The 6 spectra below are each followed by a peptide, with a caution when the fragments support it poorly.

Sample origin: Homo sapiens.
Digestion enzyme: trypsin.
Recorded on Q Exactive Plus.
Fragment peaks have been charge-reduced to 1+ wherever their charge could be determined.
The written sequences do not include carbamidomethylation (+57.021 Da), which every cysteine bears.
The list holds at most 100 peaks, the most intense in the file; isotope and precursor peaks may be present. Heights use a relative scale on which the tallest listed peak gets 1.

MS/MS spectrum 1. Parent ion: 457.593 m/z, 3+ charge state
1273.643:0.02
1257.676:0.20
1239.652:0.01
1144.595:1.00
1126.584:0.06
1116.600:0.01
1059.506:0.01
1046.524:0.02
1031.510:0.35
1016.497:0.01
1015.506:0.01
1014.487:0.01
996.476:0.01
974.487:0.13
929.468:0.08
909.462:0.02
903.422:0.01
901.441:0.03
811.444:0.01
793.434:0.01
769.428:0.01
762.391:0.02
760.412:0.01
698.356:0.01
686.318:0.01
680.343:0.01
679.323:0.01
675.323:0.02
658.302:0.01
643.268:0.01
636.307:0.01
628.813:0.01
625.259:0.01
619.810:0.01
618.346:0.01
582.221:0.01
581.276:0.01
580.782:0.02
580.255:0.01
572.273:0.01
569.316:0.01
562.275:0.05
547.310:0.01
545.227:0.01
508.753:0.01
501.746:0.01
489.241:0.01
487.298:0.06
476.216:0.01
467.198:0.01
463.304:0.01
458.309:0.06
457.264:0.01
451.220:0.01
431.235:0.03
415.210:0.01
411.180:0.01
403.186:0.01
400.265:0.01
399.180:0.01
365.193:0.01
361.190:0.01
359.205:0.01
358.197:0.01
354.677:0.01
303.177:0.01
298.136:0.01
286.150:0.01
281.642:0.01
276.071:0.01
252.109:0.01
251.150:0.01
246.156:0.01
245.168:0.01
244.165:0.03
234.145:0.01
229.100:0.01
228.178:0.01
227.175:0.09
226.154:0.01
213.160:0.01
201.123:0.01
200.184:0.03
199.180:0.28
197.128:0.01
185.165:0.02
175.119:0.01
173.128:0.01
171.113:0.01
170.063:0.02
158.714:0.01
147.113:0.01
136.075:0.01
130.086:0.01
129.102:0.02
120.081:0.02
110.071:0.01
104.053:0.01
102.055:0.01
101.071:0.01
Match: unidentified
Neutral mass: 1369.757 Da

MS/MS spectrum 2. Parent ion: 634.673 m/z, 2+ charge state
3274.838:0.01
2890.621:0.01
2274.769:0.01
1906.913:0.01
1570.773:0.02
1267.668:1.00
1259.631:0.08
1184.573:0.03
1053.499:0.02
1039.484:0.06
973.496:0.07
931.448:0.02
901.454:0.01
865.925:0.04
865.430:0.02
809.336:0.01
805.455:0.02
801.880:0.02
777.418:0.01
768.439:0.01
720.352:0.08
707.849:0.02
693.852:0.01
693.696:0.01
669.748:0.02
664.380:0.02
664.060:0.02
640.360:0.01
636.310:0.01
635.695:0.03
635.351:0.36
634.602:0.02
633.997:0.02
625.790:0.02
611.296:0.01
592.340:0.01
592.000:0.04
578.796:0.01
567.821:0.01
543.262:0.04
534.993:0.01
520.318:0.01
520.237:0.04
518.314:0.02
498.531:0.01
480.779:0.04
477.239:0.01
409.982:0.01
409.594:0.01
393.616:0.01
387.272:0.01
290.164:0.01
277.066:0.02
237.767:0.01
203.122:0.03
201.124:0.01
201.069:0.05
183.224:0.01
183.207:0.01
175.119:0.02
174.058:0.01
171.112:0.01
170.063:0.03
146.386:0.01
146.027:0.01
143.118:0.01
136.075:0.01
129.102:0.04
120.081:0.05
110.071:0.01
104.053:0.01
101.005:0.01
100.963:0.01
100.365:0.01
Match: none found
Neutral mass: 1267.331 Da

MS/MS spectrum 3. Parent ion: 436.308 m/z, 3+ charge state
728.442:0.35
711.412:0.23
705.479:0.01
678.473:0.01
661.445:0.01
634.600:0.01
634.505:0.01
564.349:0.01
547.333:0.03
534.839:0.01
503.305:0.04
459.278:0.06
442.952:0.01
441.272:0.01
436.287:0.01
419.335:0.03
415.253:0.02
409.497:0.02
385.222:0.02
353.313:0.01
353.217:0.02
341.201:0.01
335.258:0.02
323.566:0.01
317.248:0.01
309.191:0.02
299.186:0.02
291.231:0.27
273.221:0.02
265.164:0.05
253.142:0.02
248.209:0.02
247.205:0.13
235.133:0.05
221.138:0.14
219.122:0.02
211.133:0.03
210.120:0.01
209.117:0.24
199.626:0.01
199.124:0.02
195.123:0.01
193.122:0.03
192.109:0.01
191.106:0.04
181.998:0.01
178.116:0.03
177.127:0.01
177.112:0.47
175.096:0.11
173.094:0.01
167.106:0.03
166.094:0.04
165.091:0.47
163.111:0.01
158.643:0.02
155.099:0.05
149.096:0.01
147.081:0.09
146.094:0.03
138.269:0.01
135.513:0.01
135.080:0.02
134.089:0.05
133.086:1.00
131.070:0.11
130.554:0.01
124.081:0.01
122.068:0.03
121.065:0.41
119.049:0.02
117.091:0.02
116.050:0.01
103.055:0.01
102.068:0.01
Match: unassigned
Neutral mass: 1305.902 Da

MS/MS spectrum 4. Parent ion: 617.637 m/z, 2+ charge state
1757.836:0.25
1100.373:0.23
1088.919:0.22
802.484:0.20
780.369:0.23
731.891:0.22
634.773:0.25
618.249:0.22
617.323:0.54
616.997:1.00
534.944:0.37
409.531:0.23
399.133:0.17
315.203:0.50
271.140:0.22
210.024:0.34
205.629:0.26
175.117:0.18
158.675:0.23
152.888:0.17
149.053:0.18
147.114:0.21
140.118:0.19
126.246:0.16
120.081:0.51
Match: no peptide assigned
Neutral mass: 1233.259 Da

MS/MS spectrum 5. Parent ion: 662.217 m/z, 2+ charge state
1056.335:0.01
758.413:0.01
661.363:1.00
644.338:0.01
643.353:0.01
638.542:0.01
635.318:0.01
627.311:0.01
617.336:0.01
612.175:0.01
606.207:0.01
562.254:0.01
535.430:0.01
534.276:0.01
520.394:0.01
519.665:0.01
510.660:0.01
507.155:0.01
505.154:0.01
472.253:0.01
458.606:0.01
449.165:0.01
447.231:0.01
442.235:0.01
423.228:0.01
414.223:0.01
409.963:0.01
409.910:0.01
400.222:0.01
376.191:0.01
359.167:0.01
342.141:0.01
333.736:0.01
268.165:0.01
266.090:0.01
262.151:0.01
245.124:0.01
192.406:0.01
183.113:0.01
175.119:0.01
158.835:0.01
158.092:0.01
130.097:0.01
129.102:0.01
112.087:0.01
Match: no confident match
Neutral mass: 1322.419 Da

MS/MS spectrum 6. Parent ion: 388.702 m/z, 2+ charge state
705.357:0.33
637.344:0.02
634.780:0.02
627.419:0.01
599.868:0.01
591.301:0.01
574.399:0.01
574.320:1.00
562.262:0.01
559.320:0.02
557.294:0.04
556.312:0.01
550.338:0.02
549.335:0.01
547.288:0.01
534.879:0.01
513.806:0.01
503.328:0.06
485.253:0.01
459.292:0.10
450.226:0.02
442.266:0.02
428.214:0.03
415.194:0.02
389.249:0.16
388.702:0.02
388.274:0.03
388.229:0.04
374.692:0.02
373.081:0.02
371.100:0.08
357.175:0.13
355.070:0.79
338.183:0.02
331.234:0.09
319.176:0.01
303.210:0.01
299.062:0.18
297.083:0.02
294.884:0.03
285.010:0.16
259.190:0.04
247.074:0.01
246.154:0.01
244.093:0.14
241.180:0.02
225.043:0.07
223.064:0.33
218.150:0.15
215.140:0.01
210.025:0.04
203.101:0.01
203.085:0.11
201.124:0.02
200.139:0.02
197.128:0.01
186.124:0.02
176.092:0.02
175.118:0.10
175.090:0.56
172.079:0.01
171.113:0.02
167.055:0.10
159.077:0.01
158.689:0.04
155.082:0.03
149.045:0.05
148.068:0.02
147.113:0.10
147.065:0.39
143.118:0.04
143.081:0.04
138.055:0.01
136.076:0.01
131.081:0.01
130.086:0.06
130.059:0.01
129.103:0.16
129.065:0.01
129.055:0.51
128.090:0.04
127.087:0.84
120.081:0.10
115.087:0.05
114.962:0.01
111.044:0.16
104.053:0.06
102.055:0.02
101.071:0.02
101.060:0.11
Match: AMDQLAK (confidence 98%)
Modified residues: none
Elemental formula: C32H57N9O11S
Bonds covered: 6 of 6
Neutral mass: 775.389 Da
Assigned peaks: 574.320 (y5) | 175.090 (a2) | 705.357 (y6) | 129.103 (y1-H2O) | 218.150 (y2) | 357.175 (int. DQL) | 203.085 (b2) | 147.113 (y1) | 459.292 (y4) | 331.234 (y3) | 130.086 (y1-NH3) | 104.053 (imm. M) | 557.294 (y5-NH3) | 428.214 (int. DQLA) | 442.266 (y4-NH3) | 200.139 (y2-H2O) | 201.124 (y2-NH3) | 388.702 (precursor++) | 101.071 (imm. Q) | 176.092 (a2 13C) | 556.312 (y5-H2O)